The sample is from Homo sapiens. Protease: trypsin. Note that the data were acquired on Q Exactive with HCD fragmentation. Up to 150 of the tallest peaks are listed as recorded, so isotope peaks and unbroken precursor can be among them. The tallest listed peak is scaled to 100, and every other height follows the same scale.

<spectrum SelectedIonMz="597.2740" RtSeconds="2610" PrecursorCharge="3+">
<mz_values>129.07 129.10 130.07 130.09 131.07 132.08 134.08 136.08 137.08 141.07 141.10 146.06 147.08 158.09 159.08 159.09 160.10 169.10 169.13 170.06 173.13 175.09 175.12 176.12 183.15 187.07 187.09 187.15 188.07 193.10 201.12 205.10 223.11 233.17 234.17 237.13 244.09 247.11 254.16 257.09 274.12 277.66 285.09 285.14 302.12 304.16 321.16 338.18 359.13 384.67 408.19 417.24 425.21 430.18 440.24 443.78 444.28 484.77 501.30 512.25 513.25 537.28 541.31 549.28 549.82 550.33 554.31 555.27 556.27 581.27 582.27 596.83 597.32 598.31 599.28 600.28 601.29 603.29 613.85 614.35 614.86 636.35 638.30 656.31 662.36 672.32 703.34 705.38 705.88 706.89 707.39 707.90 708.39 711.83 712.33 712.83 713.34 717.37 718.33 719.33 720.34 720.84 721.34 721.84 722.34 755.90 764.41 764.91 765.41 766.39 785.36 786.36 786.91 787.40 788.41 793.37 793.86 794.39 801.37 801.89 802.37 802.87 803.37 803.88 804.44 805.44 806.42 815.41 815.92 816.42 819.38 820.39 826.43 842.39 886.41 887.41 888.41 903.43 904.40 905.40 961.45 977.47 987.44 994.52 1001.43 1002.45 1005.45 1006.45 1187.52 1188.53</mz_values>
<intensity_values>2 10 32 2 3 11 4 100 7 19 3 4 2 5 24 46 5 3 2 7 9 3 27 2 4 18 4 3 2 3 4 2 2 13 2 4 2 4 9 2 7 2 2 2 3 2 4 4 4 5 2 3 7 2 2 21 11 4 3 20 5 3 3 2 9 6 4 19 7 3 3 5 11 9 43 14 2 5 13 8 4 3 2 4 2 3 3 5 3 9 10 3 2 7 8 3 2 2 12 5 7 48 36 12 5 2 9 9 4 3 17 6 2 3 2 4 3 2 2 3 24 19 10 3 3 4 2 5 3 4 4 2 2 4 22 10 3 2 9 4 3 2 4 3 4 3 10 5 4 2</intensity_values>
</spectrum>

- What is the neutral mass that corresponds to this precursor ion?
  1788.800 Da, calculated as (m/z − 1.00728) × 3.

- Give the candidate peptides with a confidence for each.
  GEYPRWN(+0.98)TWSSSYR (high)

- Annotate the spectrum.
  136.08 imm(Y) | 137.08 imm(Y)+i | 158.09 y_1-NH3 | 159.08 a_2 | 159.09 imm(W) | 160.10 imm(W)+i | 175.12 y_1 | 176.12 y_1+i | 187.07 b_2 | 188.07 b_2+i | 254.16 int PR | 274.12 int WS | 302.12 int WN(+0.98) | 321.16 y_2-NH3 | 338.18 y_2 | 384.67 y_6-NH3²⁺ | 408.19 y_3-NH3 | 425.21 y_3 | 440.24 int PRW | 512.25 y_4 | 513.25 y_4+i | 555.27 int PRWN(+0.98) | 556.27 int PRWN(+0.98)+i | 581.27 y_5-H2O | 599.28 y_5 | 600.28 y_5+i | 601.29 y_5+2i | 603.29 b_5 | 656.31 int PRWN(+0.98)T | 711.83 y_11-H2O²⁺ | 712.33 y_11-NH3²⁺ | 712.83 y_11-NH3²⁺+i | 713.34 y_11-NH3²⁺+2i | 720.84 y_11²⁺ | 721.34 y_11²⁺+i | 721.84 y_11²⁺+2i | 722.34 y_11²⁺+3i | 785.36 y_6 | 786.36 y_6+i | 793.37 y_12-H2O²⁺ | 793.86 y_12-H2O²⁺+i | 802.37 y_12²⁺ | 802.87 y_12²⁺+i | 803.37 y_12²⁺+2i | 842.39 int PRWN(+0.98)TW | 886.41 y_7 | 887.41 y_7+i | 888.41 y_7+2i | 904.40 b_7 | 905.40 b_7+i | 987.44 b_8-H2O | 1001.43 y_8 | 1005.45 b_8 | 1006.45 b_8+i | 1187.52 y_9

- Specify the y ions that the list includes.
  y1, y2, y3, y4, y5, y6, y7, y8, y9, y11 and y12.

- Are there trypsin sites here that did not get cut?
  Missed cleavages: 1; C-terminal to R5.

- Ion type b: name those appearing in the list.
  b2, b5, b7 and b8.